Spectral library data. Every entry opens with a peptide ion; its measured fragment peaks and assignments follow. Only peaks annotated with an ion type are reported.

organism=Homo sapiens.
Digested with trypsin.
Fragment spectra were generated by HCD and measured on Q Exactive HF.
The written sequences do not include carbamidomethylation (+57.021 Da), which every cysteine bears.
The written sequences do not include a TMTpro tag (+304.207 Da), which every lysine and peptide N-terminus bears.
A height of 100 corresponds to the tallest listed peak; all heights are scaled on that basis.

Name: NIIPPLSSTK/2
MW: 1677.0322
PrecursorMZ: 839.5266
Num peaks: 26
183.150 1 IP-CO internal
211.143 1 IP internal
305.215 8 tag ion
308.197 2 IPP internal
391.262 4 a1
395.229 2 PPLS internal
419.257 49 b1
451.320 14 y1
468.789 2 y6^2
482.261 2 PPLSS internal
504.347 24 a2
517.315 9 y7^2
532.342 78 b2
552.368 7 y2
583.309 2 PPLSST internal
617.431 13 a3
628.400 2 b3-NH3
639.401 10 y3
645.426 75 b3
708.422 1 y4-H2O
726.432 14 y4
742.481 2 b4
936.570 17 y6
1015.612 6 y7-H2O
1033.623 100 y7
1146.707 6 y8
P(correct): 99%